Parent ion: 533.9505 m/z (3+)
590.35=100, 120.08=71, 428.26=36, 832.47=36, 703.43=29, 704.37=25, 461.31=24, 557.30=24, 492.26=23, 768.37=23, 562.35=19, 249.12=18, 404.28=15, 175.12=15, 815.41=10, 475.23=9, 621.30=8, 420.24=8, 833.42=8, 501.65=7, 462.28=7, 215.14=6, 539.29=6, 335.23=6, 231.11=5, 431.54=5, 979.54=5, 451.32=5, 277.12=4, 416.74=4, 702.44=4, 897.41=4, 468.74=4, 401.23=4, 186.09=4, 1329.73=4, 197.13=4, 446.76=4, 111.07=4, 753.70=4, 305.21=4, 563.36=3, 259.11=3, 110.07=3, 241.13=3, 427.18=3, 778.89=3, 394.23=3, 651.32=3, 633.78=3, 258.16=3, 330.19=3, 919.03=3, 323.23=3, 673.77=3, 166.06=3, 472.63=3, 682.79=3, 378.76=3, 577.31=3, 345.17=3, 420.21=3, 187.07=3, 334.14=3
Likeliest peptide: [TMTpro]-VGEIEFEGLM[Oxidation]R
Certainty: very strong, 99%
Modified residues: a TMTpro tag on the N-terminus and oxidation on M10 | Elemental formula: C64[13C]7H115N15[15N]2O22S | Error: -0.1 ppm | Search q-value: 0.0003 | Observed mass: 1598.830 Da | Residues the ladder does not order: G8-M10
Labelled peaks:
| m/z | ion |
|---|---|
| 120.08 | immonium F |
| 175.12 | y1 |
| 187.07 | GE internal |
| 249.12 | EF-CO internal |
| 258.16 | y2-CH4SO |
| 259.11 | EF-H2O internal |
| 277.12 | EF internal |
| 305.21 | whole tag |
| 334.14 | FEG internal |
| 404.28 | b1 |
| 428.26 | y4-CH4SO |
| 461.31 | b2 |
| 475.23 | y4-NH3 |
| 492.26 | y4 |
| 557.30 | y5-CH4SO |
| 562.35 | a3 |
| 590.35 | b3 |
| 621.30 | y5 |
| 703.43 | b4 |
| 704.37 | y6-CH4SO |
| 768.37 | y6 |
| 832.47 | b5 |
| 833.42 | y7-CH4SO |
| 897.41 | y7 |
| 979.54 | b6 |

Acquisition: The biological source of the sample is Homo sapiens. Urea lysis, LysC/trypsin digestion, HLB desalting, TMT labelling with a pooled internal standard per batch, high-pH reversed-phase offline fractionation, nano C18 180-min gradient, data-dependent HCD MS/MS on Orbitrap Astral. The sample: run type: fraction series; material: spinal cord tissue; extract: high-pH reversed-phase peptide fraction; fraction: 62. Protein digestion was performed with trypsin. Which instrument and fragmentation? Orbitrap Astral and HCD.